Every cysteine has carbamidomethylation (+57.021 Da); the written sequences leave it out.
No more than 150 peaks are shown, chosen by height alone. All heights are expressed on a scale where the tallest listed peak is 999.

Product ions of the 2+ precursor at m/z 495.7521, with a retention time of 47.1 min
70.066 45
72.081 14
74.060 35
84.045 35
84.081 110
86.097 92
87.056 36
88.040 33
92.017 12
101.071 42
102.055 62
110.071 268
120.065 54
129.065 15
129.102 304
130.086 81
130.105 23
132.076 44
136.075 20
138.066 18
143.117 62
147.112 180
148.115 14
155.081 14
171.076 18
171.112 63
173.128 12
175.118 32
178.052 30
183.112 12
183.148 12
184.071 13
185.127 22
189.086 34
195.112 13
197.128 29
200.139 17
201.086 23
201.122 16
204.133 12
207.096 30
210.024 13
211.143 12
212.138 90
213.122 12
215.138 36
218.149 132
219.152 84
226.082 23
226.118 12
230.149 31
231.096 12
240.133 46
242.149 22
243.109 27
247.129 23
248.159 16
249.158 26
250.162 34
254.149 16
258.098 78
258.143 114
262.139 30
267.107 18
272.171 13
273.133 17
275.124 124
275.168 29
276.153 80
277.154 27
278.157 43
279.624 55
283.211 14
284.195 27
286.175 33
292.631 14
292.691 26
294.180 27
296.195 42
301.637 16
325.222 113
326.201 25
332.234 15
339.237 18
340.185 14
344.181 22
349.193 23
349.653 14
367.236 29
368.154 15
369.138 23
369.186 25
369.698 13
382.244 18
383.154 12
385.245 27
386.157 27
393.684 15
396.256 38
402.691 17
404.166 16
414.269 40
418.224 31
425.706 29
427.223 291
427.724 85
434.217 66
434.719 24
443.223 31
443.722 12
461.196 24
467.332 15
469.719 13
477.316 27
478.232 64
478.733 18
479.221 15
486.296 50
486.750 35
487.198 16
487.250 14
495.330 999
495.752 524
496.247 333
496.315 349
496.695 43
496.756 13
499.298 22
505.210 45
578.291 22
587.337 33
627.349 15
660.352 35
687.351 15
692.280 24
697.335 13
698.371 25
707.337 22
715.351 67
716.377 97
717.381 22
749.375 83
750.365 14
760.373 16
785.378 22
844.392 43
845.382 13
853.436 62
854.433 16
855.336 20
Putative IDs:
#1 HHETPIEK [near certain]
Modifications: none; Matched intensity: 39%; Precursor neutral mass: 989.490 Da; Order not fixed by the main ion series: none
Peak assignments: precursor^2+ 495.752, y1-H2O 129.102, y7^2+ 427.223, Imm-H 110.071, y1 147.112, b2 275.124, y2-H2O 258.143, Imm-K-NH3 84.081, y6 716.377, Imm-L/I 86.097, y7^2+ 13C 427.724, y1-NH3 130.086, y2 276.153, b6 715.351, Imm-E 102.055, y7 853.436, b4 505.210, Imm-P 70.066, b7 844.392, Imm-T 74.060, Imm-E-H2O 84.045, precursor-H2O^2+ 486.750, y5 587.337, b3-H2O 386.157, y2 13C 277.154, y6-H2O 698.371, y1-H2O 13C 130.105, a2 247.129, y6 13C 717.381, b5^2+ 301.637, b4-H2O 487.198, b3 404.166, y7 13C 854.433, a6 687.351, int HET 368.154, precursor-H2O^2+ 13C 487.250, b5-H2O^2+ 292.631, int PIE 340.185, y1 13C 148.115, b6-H2O 697.335

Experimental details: Experimental condition: organism: Synechococcus; treatment: cyanophage infection. Cleaved with trypsin. How were the spectra acquired? On Q Exactive, using HCD.